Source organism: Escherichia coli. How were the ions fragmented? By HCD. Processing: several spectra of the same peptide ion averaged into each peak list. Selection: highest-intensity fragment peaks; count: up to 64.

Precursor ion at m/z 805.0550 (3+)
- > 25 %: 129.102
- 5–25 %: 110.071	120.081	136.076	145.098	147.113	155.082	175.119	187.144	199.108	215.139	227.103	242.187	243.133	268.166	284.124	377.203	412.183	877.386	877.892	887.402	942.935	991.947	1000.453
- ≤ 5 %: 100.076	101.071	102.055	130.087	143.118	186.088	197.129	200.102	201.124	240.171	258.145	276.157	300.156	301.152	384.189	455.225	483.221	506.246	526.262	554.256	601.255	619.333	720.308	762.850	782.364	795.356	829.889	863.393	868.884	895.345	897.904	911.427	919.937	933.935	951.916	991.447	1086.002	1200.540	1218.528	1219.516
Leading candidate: ELASE(+43.99)VGSLLTYEATADLETEK (prob. 45%); or ELASEVGSLLTYE(+43.99)ATADLETEK (prob. 40%)
Protein match: Uracil phosphoribosyltransferase (upp, P0A8F0)
Position in protein: 30-51
Species: Escherichia coli
Fragment ions (top candidate): 147.113 -> y1 +K; 276.157 -> y2 +E; 377.203 -> y3 +T; 506.246 -> y4 +E; 619.333 -> y5 +L; 1086.002 -> y20^2; 243.133 -> b2 +EL; 129.102 -> y1-H2O; 130.087 -> y1-NH3; 258.145 -> y2-H2O; 102.055 -> a1; 215.139 -> a2; 136.076 -> imm. Y